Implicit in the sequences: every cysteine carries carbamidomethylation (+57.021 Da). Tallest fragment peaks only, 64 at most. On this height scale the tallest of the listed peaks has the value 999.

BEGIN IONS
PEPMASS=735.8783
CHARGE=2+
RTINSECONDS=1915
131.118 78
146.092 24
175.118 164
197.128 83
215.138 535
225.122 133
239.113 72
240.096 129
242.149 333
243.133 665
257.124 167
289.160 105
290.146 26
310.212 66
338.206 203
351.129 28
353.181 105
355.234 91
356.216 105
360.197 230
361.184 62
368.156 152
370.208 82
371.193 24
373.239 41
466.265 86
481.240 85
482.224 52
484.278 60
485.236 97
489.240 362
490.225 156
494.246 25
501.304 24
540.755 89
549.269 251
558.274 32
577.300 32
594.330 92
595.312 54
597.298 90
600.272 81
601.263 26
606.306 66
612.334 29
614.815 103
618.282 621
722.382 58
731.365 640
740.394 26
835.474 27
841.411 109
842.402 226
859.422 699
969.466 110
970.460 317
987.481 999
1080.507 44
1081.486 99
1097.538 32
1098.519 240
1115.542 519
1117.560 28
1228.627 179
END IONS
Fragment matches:
175.12  y1 +R
289.16  y2 +N
360.20  y3 +A
489.24  y4 +E
618.28  y5 +Q(deam)
731.37  y6 +L
859.42  y7 +Q
987.48  y8 +Q
494.25  y8(2+)
1115.54  y9 +Q
558.27  y9(2+)
1228.63  y10 +L
614.82  y10(2+)
243.13  b2 +EL
356.22  b3 +L
484.28  b4 +Q
612.33  b5 +Q
740.39  b6 +Q
600.27  y5-H2O
841.41  y7-H2O
842.40  y7-NH3
969.47  y8-H2O
970.46  y8-NH3
485.24  y8-H2O(2+)
1097.54  y9-H2O
1098.52  y9-NH3
549.27  y9-H2O(2+)
606.31  y10-NH3(2+)
225.12  b2-H2O
338.21  b3-H2O
466.27  b4-H2O
595.31  b5-NH3
722.38  b6-H2O
215.14  a2
242.15  int. LQ
257.12  int. QQ
355.23  int. LLQ
370.21  int. LQQ
371.19  int. QLQ(deam)
ID: ELLQQQLQ(deam)EANR
Probability: 85%
Other candidates: ELLQQQLQEAN(deam)R [15%]
Modified residues: deamidation on Q8; Monoisotopic mass: 1469.7474 Da; Precursor error: -3.7 ppm; Intensity explained: 84%; Protein: GA-binding protein subunit beta-2 (GABPB2, Q8TAK5); Precursor neutral mass: 1469.742 Da; Order taken from the database: E1-L2

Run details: Biological source: Homo sapiens. Proteins were proteolysed with trypsin. Precursors were fragmented using HCD.